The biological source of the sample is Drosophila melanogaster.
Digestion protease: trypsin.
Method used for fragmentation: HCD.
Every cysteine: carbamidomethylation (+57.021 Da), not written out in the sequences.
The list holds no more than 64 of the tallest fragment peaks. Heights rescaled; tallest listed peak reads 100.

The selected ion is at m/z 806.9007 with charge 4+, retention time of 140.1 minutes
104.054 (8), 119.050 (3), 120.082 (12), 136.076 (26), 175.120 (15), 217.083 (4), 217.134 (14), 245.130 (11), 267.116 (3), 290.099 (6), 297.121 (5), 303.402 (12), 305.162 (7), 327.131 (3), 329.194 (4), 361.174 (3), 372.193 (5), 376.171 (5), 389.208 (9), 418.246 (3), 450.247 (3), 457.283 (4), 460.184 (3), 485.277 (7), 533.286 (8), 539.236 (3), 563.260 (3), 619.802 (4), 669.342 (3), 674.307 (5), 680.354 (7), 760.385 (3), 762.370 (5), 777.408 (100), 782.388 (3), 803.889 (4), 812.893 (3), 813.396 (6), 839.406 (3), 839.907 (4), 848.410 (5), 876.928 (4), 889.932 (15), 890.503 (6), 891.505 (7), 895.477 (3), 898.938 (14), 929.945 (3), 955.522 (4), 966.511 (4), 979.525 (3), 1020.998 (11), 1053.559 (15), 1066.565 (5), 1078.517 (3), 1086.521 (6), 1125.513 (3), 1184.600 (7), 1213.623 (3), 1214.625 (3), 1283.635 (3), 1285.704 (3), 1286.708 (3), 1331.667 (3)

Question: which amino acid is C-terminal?
R (arginine).

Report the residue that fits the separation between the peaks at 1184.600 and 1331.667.
Observed difference: 147.067. Matching residue: phenylalanine (F). Residue mass: 147.068.

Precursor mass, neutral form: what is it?
3223.574 Da, calculated as (m/z − 1.00728) × 4.

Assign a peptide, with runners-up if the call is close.
* WLRDESNSHLVGETATPFMYLPFGFGPR: 0.99

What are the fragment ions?
104.054 = immonium M, 120.082 = immonium F, 136.076 = immonium Y, 175.120 = y1, 217.083 = internal ES, 217.134 = internal PF-CO, 245.130 = internal PF, 329.194 = y3, 376.171 = internal PFM, 389.208 = y7++, 533.286 = y5, 539.236 = internal PFMY, 563.260 = b9++, 619.802 = b10++, 669.342 = b11++, 680.354 = y6, 760.385 = y7-NH3, 762.370 = b13++, 777.408 = y7, 803.889 = b14-H2O++, 812.893 = b14++, 839.406 = b15-H2O++, 839.907 = b15-H2O++ isotope, 848.410 = b15++, 889.932 = b16-H2O++, 898.938 = b16++, 1020.998 = b18++, 1053.559 = y9, 1086.521 = b19++, 1125.513 = b9, 1184.600 = y10, 1331.667 = y11

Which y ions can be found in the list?
y1, y3, y5, y6, y7, y9, y10 and y11.

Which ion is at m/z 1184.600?
The signal at m/z 1184.600 corresponds to y10, namely the last 10 residues (MYLPFGFGPR), charge 1+.

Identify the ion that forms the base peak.
The signal at m/z 777.408 corresponds to y7, namely the last 7 residues (PFGFGPR), charge 1+.

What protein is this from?
Probable cytochrome P450 12e1, mitochondrial (Cyp12e1, Q9VGZ0), residues 439 to 466.